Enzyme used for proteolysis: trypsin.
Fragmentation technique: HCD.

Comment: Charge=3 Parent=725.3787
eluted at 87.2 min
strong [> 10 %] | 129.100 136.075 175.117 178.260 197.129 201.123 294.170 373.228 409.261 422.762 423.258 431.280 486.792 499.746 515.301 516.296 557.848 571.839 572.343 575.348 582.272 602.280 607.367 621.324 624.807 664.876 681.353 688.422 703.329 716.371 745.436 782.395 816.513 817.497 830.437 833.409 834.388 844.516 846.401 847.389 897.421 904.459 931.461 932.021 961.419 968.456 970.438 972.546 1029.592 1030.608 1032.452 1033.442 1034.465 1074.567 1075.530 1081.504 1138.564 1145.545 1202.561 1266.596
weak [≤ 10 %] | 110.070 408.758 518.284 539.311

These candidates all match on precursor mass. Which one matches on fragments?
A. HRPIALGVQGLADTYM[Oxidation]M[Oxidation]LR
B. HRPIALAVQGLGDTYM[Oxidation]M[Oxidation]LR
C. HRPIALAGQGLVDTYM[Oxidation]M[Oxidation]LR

A (HRPIALGVQGLADTYM[Oxidation]M[Oxidation]LR). Count the b and y ions that match: 20 for A, 9 for B and 9 for C.

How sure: 99%
Annotation: {"175.117": "y1", "582.272": "y4", "846.401": "y6", "961.419": "y7", "1032.452": "y8", "1145.545": "y9", "1202.561": "y10", "294.170": "b2", "575.348": "b5", "688.422": "b6", "745.436": "b7", "373.228": "b7²⁺", "844.516": "b8", "422.762": "b8²⁺", "486.792": "b9²⁺", "1029.592": "b10", "515.301": "b10²⁺", "571.839": "b11²⁺", "607.367": "b12²⁺", "664.876": "b13²⁺", "897.421": "y7-CH4SO", "968.456": "y8-CH4SO", "1138.564": "y10-CH4SO", "110.070": "imm(H)", "136.075": "imm(Y)", "572.343": "b11²⁺ isotope"}